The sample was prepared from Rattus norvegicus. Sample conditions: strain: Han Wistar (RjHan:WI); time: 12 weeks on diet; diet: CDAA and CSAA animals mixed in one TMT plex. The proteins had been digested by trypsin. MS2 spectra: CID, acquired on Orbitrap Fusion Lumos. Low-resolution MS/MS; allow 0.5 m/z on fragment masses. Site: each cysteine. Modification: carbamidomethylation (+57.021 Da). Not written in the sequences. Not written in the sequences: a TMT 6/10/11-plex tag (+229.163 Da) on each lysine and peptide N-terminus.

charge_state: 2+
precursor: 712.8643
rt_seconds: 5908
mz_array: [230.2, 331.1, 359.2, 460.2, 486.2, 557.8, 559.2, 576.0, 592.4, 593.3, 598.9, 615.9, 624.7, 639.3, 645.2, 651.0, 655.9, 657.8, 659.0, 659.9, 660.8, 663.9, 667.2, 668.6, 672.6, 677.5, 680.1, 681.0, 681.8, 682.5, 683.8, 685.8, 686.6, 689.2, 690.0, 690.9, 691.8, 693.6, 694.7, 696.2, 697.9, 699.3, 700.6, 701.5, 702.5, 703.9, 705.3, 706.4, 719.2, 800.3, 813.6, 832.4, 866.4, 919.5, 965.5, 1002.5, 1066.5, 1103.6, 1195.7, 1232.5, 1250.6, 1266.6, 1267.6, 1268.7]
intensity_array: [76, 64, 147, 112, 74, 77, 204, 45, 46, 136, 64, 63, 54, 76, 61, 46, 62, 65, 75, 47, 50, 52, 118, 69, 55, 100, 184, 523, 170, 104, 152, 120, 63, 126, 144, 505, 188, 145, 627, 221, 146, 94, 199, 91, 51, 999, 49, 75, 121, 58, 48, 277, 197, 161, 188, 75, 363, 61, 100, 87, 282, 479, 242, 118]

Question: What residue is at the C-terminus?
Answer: Arginine, symbol R.

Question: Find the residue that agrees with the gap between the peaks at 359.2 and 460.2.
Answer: Gap of 101.0 observed, consistent with residue mass 101.0 for threonine (T).

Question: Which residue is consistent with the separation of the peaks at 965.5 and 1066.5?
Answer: Spacing 101.0 -> threonine (T), residue mass 101.0.

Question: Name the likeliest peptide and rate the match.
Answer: {"ETVCISTTER": "99%"}

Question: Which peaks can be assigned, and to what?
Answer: 703.9 [parent-H2O++] | 1066.5 [y9] | 1250.6 [b9] | 832.4 [b5] | 559.2 [b3] | 866.4 [y7] | 965.5 [y8] | 919.5 [b6] | 359.2 [b1] | 593.3 [y5] | 460.2 [b2] | 1232.5 [b9-H2O] | 706.4 [y6] | 1002.5 [b7-H2O] | 331.1 [a1] | 1103.6 [b8-H2O]

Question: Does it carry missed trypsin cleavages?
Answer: None.

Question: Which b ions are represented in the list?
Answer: b1, b2, b3, b5, b6 and b9.

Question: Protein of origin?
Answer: Neutrophilic granule protein (Predicted) (Ngp, A6I3E3), residues 73 to 82.

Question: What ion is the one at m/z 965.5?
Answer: For m/z 965.5, the assignment is y8: the last 8 residues (VCISTTER), charge 1+.